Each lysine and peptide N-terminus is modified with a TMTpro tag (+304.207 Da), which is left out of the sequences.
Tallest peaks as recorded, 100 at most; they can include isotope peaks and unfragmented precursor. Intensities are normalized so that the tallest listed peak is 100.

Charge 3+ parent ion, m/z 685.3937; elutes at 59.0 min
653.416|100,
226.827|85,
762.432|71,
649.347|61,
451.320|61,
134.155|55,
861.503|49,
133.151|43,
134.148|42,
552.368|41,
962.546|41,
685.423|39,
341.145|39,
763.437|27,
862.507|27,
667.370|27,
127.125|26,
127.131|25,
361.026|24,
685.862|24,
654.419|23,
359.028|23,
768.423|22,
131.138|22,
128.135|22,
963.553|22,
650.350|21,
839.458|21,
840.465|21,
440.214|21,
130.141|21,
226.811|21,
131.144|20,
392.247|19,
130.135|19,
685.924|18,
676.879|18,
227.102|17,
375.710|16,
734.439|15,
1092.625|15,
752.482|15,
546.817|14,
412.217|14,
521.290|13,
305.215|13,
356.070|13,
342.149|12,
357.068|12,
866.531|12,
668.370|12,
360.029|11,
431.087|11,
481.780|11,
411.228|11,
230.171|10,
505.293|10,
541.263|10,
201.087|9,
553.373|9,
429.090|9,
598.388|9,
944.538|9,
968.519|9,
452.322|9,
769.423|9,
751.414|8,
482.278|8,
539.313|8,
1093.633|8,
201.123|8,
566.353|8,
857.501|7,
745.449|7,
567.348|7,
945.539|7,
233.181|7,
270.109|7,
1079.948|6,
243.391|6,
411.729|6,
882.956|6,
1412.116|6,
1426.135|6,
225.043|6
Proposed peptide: SEQLVTPENVTTK
Confidence: near certain, 99%
Formula: C77[13C]14H154N18[15N]4O30; Calculated mass: 2053.1552 Da; Share of listed intensity explained: 64%; Bond coverage: 11 of 12; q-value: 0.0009; Neutral mass: 2053.159 Da
Matched peaks:
ion	m/z
reporter	127.125
reporter	127.131
reporter	128.135
reporter	130.135
reporter	130.141
reporter	131.138
reporter	131.144
reporter	133.151
reporter	134.148
reporter	134.155
internal VT	201.123
internal PE	227.102
intact tag	305.215
internal PEN	341.145
internal PEN iso1	342.149
b1	392.247
internal PENV	440.214
y1	451.320
y1 iso1	452.322
b2	521.290
internal PENVT	541.263
y7++	546.817
y2	552.368
y2 iso1	553.373
b3	649.347
b3 iso1	650.350
y3	653.416
y3 iso1	654.419
a4	734.439
y4	752.482
b4	762.432
b4 iso1	763.437
b5	861.503
b5 iso1	862.507
y5	866.531
b6-H2O	944.538
b6-H2O iso1	945.539
b6	962.546
b6 iso1	963.553
y7	1092.625
y7 iso1	1093.633

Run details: The digest was prepared with trypsin. The instrument used was Orbitrap Fusion Lumos.